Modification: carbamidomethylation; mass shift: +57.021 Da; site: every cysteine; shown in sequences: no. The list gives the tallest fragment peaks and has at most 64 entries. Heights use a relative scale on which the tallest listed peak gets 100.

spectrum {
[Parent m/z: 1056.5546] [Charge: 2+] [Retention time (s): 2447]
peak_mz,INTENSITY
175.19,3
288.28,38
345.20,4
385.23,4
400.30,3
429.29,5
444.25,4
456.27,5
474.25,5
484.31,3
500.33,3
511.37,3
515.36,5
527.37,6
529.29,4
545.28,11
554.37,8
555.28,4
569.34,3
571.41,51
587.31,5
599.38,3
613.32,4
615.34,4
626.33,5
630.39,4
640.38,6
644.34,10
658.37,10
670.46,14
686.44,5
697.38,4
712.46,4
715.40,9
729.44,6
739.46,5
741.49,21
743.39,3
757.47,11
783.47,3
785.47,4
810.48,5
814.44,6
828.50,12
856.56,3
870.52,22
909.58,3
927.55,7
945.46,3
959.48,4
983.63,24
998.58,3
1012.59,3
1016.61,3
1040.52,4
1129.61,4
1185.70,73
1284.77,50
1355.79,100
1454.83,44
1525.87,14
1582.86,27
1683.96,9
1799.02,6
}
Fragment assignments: y1+ (175.19); y2+ (288.28); y3-H2O+ (385.23); b4+ (429.29); y4-H2O+ (456.27); y4+ (474.25); y5-NH3+ (554.37); b6-H2O+ (569.34); y5+ (571.41); b6+ (587.31); a7+ (630.39); b7-H2O+ (640.38); b7+ (658.37); y6+ (670.46); a8+ (729.44); b8-H2O+ (739.46); y7+ (741.49); b8+ (757.47); b9-H2O+ (810.48); b9+ (828.50); y8+ (870.52); b10-H2O+ (909.58); b10+ (927.55); y9+ (983.63); b11-H2O+ (1040.52); b12+ (1129.61); y11+ (1185.70); y12+ (1284.77); y13+ (1355.79); y14+ (1454.83); y15+ (1525.87); y16+ (1582.86); y17+ (1683.96); y18+ (1799.02)
Proposed sequence: IAEDTGAVAVMALEAVPADIR - confident
Mods: none
Chemical formula: C91H154N24O31S
Calculated mass: 2111.0933 Da
Bond coverage: 16 of 20
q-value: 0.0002
Order taken from the database: I1-E3, M11-A12, A18-D19

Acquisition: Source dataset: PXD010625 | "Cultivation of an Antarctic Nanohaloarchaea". Sample conditions: run type: fraction series; organism: Candidatus Nanohaloarchaeum antarcticus with Halorubrum lacusprofundi (enrichment co-culture); material: cells (whole cell protein extract); extract: SDS-PAGE gel slice, in-gel trypsin digest; fraction: gel slice below 52 kDa. For digestion, trypsin was used. Instrument = Orbitrap Fusion Lumos. Fragment tolerance: 0.5 m/z.